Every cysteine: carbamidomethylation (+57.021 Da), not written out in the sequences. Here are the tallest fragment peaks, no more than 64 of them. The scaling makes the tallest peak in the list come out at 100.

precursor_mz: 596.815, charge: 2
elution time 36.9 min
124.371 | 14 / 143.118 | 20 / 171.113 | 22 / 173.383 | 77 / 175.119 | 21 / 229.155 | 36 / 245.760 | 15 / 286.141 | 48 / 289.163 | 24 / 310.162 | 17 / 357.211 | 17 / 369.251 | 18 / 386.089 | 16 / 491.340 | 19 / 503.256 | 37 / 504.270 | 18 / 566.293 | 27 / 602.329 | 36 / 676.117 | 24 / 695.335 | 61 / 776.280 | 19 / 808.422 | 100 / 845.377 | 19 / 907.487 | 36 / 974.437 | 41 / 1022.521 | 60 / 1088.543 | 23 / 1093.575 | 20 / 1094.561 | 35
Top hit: VADVLEYLDR
P(correct): 0.99
Mods: none; Chemical formula: C53H85N13O18; Explained intensity: 47%; Backbone bonds with an ion: 6 of 9; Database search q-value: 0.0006; Source protein: Glycolate oxidase iron-sulfur subunit (glpC4, A0A0D8FRY6); Position in protein: 286-295; Protein's organism: Ferrimicrobium acidiphilum; Observed mass: 1191.615 Da
Peak assignments: 143.118 (a2), 171.113 (b2), 175.119 (y1), 286.141 (b3), 503.256 (y8-NH3(2+)), 566.293 (y4), 695.335 (y5), 808.422 (y6), 907.487 (y7), 1022.521 (y8)

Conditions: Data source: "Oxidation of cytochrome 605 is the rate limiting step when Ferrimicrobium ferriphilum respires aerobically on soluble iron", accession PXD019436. Material from Ferrimicrobium acidiphilum DSM 19497 was analysed. Recorded for this sample: strain: DSM 19497; material: cells. Protease for the digest: trypsin. Instrument = Orbitrap Fusion; fragmentation = HCD.